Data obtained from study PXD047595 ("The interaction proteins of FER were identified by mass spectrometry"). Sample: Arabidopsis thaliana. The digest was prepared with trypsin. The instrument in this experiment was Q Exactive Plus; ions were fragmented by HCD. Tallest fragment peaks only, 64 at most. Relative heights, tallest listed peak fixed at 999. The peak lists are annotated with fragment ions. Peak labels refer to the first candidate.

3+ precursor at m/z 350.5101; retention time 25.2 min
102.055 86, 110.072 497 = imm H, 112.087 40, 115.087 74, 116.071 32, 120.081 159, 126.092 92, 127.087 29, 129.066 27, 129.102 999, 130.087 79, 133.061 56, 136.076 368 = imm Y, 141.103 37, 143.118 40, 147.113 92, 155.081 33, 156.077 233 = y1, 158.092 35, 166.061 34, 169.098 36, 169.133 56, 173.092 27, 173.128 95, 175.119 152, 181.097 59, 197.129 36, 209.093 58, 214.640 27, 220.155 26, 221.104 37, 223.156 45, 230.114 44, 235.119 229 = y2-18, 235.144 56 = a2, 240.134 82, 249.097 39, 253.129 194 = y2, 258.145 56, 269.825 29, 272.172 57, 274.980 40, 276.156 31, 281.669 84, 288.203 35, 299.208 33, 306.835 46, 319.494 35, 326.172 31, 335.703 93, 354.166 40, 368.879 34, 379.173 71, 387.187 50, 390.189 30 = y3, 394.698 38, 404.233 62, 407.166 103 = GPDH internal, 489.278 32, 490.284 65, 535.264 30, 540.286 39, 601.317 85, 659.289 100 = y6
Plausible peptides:
1. VYKGPDHPH, possible
Neutral mass: 1048.508 Da